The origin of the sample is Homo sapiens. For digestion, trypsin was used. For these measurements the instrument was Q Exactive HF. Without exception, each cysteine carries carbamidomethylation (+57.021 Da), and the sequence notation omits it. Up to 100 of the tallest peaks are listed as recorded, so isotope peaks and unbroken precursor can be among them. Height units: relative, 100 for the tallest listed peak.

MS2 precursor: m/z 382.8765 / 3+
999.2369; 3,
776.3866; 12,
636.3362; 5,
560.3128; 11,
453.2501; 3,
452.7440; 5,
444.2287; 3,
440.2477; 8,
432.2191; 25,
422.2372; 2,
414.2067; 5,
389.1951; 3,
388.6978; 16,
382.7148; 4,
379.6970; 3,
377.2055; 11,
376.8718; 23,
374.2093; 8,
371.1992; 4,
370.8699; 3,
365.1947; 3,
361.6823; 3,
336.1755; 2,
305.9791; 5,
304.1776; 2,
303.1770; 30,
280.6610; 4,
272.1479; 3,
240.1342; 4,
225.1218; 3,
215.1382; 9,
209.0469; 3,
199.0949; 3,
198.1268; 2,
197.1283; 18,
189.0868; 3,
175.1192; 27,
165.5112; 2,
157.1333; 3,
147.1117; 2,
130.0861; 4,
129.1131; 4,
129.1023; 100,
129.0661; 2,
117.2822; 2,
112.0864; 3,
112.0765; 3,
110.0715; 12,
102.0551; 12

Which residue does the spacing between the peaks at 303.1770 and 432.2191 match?
The gap amounts to 129.0421; the matching residue is glutamate (E) at residue mass 129.0426.

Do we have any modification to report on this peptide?
None to report.

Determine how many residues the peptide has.
Residue count: 9.

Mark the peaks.
175.1192 [y1+ +R]; 303.1770 [y2+ +Q]; 432.2191 [y3+ +E]; 560.3128 [y4+ +K]; 280.6610 [y4++]; 776.3866 [y6+ +SE]; 388.6978 [y6++]; 452.7440 [y7++ +K]; 414.2067 [y3-H2O+]; 272.1479 [y4-NH3++]; 336.1755 [y5-H2O++]; 379.6970 [y6-H2O++]; 444.2287 [y7-NH3++]; 225.1218 [b2-H2O+]; 440.2477 [b4-H2O+]; 102.0551 [a1+]; 215.1382 [a2+]; 376.8718 [precursor-H2O+++]; 112.0864 [immonium R-NH3]; 129.1131 [immonium R]; 304.1776 [y2+ M+1]; 377.2055 [precursor-H2O+++ M+1]; 453.2501 [y7++ M+1]

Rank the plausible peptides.
ELKSEKEQR (confident)